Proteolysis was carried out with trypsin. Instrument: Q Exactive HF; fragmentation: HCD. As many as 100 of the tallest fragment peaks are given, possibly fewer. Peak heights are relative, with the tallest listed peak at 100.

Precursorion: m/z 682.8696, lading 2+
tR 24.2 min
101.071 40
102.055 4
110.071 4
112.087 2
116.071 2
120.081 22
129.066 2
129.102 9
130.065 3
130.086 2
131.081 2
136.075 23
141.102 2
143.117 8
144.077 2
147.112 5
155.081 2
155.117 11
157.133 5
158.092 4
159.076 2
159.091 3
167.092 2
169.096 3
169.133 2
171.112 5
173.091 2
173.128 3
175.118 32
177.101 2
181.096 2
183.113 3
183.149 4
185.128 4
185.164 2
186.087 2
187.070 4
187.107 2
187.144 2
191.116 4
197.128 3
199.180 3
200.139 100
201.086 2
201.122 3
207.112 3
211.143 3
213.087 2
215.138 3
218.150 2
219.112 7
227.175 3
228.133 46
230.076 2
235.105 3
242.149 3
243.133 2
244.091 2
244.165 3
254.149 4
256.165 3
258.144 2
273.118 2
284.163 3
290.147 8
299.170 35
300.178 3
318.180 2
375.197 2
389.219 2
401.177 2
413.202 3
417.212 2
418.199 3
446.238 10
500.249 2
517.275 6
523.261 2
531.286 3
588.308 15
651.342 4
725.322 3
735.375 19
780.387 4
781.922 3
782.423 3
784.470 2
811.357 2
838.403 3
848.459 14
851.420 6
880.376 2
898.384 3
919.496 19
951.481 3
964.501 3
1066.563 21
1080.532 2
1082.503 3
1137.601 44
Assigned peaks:
y1 +R 175.12
y2 +D 290.15
y3 +Q 418.20
y4 +L 531.29
y5 +G 588.31
y6 +F 735.38
y7 +L 848.46
y8 +A 919.50
y9 +F 1066.56
y10 +A 1137.60
b1 +(+57.02)-A 129.07
b2 +V 228.13
b3 +A 299.17
b4 +F 446.24
b5 +A 517.28
y1-NH3 158.09
y2-NH3 273.12
y3-NH3 401.18
a1 101.07
a2 200.14
internal VA-CO 143.12
internal AL-CO 157.13
internal VA 171.11
internal AL 185.13
internal AF-CO 191.12
internal AF 219.11
internal LQ 242.15
internal QD 244.09
internal VAF 318.18
internal VAFA 389.22
imm R-NH3 112.09
imm F 120.08
Proposed peptide: (+57.02)-AVAFALFGLQDR [0.80]; something unlisted [0.20]
Neutral mass: 1363.725 Da